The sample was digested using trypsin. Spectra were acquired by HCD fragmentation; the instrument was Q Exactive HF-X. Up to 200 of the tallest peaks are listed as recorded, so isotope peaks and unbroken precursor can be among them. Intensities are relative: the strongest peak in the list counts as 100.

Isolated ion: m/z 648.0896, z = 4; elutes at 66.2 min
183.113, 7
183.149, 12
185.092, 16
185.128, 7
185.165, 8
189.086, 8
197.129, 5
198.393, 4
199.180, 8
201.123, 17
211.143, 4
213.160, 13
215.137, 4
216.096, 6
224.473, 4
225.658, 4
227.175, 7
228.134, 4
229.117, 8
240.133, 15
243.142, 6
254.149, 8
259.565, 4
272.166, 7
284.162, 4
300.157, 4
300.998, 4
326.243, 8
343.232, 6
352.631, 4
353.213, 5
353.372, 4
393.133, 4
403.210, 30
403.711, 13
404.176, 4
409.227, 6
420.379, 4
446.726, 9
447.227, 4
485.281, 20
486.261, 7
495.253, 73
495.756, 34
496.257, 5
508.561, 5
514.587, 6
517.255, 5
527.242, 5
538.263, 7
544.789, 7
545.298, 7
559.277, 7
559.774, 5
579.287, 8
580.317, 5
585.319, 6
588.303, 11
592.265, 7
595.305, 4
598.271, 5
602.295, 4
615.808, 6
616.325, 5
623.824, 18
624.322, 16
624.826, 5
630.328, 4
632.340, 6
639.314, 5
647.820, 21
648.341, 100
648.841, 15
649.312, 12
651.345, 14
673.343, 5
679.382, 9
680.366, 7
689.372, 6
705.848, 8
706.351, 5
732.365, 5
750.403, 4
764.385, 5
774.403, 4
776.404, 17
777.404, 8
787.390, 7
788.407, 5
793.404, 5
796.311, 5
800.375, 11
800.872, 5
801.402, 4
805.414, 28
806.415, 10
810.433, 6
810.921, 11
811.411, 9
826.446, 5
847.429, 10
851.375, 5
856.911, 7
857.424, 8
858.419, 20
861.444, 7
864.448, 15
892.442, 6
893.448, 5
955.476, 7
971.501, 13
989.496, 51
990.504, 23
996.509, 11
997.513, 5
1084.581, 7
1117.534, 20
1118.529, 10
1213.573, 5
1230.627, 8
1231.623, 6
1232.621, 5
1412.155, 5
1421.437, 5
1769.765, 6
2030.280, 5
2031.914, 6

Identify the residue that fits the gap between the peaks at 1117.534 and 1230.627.
The match is leucine or isoleucine (L/I): gap 113.093, residue mass 113.084.

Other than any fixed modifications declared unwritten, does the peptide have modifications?
The answer is no.

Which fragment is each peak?
805.414 → y8
403.210 → y8++
892.442 → y9 +S
446.726 → y9++
989.496 → y10 +P
495.253 → y10++
544.789 → y11++ +V
588.303 → y12++ +S
623.824 → y13++ +A
680.366 → y14++ +L
189.086 → b2 +TS
404.176 → b4 +NT
517.255 → b5 +L
774.403 → b7 +EK
1117.534 → b10 +DLD
559.277 → b10++
1230.627 → b11 +L
615.808 → b11++
787.390 → y8-H2O
971.501 → y10-H2O
579.287 → y12-H2O++
1084.581 → y21-H2O++
1213.573 → b11-NH3
284.162 → SVP internal
403.711 → y8++ iso1
447.227 → y9++ iso1
495.756 → y10++ iso1
496.257 → y10++ iso2
559.774 → b10++ iso1
624.322 → y13++ iso1
624.826 → y13++ iso2
806.415 → y8 iso1
893.448 → y9 iso1
990.504 → y10 iso1
1118.529 → b10 iso1
1231.623 → b11 iso1
1232.621 → b11 iso2

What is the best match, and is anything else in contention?
TSNTLEKDLDLLASVPSPSSSGSRK
Confidence: high, 99%
Alternatives: -